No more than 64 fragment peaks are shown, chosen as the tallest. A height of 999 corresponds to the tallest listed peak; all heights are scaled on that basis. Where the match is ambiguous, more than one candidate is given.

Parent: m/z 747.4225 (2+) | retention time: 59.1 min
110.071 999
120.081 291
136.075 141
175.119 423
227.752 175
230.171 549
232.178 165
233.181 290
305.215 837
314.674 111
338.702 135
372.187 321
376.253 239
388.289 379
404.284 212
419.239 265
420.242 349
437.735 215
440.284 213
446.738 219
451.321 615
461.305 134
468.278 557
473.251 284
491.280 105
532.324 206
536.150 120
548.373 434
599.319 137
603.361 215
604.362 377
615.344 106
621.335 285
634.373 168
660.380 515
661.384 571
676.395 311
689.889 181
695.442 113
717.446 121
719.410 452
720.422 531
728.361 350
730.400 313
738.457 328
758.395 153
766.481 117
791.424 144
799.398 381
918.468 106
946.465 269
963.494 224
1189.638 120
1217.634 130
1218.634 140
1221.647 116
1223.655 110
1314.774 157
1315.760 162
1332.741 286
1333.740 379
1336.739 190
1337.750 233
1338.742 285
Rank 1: [TMTpro]-YMEAFK[TMTpro]P
Certainty: confident
Modified residues: a TMTpro tag on the N-terminus and a TMTpro tag on K6
Elemental formula: C58[13C]14H110N10[15N]4O17S
Matched intensity: 23%
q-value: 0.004
Protein: Importin subunit beta-1 (KPNB1, Q14974)
Precursor neutral mass: 1492.830 Da
Peptide ends: one end was not made by the enzyme
Assigned peaks:
548.37: y2
695.44: y3
766.48: y4
468.28: b1
599.32: b2
728.36: b3
799.40: b4
946.47: b5
689.89: b6(2+)
440.28: a1
918.47: a5
120.08: immonium F
136.08: immonium Y
305.22: intact tag

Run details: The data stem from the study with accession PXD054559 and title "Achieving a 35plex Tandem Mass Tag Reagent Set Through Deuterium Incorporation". Origin (species): Homo sapiens. Sample details: material: cells. Digestion: trypsin. Frag. method: HCD.